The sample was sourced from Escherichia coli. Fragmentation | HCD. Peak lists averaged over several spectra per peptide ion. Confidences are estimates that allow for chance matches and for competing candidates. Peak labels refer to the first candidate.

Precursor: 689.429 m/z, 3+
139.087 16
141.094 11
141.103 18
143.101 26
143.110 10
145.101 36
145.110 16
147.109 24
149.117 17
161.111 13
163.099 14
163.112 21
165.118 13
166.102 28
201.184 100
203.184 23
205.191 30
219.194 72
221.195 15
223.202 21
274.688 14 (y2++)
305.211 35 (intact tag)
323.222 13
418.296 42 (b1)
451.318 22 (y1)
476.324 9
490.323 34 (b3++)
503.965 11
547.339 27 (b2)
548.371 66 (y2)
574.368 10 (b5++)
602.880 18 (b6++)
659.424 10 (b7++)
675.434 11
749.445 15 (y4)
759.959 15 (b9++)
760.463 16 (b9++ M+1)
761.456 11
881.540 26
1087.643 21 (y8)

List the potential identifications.
(itraq8)-IEK(itraq8)PAGISNPK(itraq8) (very strong)

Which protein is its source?
Serine/threonine kinase YeaG (yeaG, P0ACY3), residues 540 to 550.

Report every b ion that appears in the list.
b1, b2, b3, b5, b6, b7 and b9.

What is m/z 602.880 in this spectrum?
Peak at m/z 602.880, assigned b6++: the first 6 residues (IEKPAG), charge 2+.